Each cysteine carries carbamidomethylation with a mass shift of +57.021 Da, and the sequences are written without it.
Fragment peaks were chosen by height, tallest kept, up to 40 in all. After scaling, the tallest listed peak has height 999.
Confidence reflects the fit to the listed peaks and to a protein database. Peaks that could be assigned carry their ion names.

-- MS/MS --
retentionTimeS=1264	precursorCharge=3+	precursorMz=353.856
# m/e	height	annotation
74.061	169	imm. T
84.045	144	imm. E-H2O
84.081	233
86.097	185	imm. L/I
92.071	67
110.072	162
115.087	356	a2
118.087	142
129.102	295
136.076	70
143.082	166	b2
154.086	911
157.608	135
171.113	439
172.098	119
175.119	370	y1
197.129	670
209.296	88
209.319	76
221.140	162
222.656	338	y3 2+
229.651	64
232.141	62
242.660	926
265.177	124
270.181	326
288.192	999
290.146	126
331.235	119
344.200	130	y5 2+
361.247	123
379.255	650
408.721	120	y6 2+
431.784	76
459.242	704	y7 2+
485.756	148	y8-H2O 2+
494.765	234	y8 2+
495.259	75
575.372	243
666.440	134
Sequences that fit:
- AATEQDIRR [0.99]
Modified residues: none
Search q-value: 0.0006
Protein match: TetR family transcriptional regulator (RAM_47830, A0A9R0P8N3)
Observed mass: 1058.546 Da

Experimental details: Source organism: Amycolatopsis mediterranei S699. Sample conditions: material: cells. The peptides result from digestion with trypsin. The instrument in this experiment was Q Exactive.